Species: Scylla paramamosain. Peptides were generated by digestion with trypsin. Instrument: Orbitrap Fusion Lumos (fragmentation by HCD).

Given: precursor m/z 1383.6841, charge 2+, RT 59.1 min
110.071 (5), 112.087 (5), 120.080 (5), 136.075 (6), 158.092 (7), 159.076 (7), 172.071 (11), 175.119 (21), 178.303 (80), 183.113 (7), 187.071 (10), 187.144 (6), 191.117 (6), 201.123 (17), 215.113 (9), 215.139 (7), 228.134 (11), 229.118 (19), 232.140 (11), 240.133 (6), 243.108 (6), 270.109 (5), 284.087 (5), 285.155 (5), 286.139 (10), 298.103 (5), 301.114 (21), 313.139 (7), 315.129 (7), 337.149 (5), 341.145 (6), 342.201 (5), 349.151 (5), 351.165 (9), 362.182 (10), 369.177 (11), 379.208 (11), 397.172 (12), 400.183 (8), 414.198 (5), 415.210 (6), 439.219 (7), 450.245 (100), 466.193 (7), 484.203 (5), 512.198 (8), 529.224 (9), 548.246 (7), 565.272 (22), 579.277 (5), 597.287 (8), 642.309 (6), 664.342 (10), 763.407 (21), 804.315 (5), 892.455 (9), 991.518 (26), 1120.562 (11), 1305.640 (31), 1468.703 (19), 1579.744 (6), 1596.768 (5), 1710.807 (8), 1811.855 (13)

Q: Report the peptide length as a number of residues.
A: 25 amino acid residues.

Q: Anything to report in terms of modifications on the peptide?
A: Modifications to report: none.

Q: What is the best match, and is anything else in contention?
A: LDLNGEVTLTNQYGQEVEVVDAFGR - 0.99

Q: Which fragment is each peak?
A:
Imm-R-NH3 112.087
Imm-F 120.080
Imm-Y 136.075
y1-NH3 158.092
internal GE-CO 159.076
internal NG 172.071
y1 175.119
internal GE 187.071
internal TL-CO 187.144
a2 201.123
y2-NH3 215.113
internal TL 215.139
internal LN 228.134
b2 229.118
y2 232.140
internal NQ 243.108
internal LNG 285.155
internal GEV 286.139
internal NGE 301.114
internal GQE 315.129
b3 342.201
internal QYG 349.151
y3-NH3 362.182
y3 379.208
internal DLNG 400.183
internal LNGE 414.198
b4-NH3 439.219
y4 450.245
y5-NH3 548.246
y5 565.272
b6 642.309
y6 664.342
y7 763.407
y8 892.455
y9 991.518
y10 1120.562
y12 1305.640
y13 1468.703
y14-NH3 1579.744
y14 1596.768
y15 1710.807
y16 1811.855

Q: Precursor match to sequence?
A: Referenced to the computed m/z of 1383.6827, the error is +1.0 ppm.